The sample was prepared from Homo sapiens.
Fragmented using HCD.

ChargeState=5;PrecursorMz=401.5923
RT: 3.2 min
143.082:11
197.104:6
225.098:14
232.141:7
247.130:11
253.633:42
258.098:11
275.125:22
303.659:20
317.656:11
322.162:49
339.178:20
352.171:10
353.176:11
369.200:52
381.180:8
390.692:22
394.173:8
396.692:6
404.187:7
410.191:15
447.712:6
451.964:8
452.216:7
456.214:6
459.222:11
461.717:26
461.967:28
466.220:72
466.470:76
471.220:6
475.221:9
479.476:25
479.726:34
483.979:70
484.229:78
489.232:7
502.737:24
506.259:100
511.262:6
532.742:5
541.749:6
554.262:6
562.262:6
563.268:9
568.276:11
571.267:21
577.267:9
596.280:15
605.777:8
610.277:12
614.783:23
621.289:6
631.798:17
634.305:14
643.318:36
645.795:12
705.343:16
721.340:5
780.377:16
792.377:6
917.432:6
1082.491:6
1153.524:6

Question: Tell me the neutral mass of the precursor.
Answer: Subtract 1.00728 from the m/z and multiply the result by 5: 2002.925 Da.

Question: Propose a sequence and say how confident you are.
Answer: AAGPREGHSHSHHHHHRG
Confidence in the match: high, 99%

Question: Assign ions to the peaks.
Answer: 232.141 y2 | 369.200 y3 | 506.259 y4 | 253.633 y4²⁺ | 643.318 y5 | 322.162 y5²⁺ | 780.377 y6 | 390.692 y6²⁺ | 917.432 y7 | 459.222 y7²⁺ | 502.737 y8²⁺ | 571.267 y9²⁺ | 381.180 y9³⁺ | 614.783 y10²⁺ | 410.191 y10³⁺ | 621.289 y16³⁺ | 143.082 b2 | 352.171 y3-NH3 | 489.232 y4-NH3 | 562.262 y9-H2O²⁺ | 605.777 y10-H2O²⁺

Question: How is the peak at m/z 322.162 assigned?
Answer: mz=322.162; ion=y5²⁺; description=the last 5 residues (HHHRG), charge 2+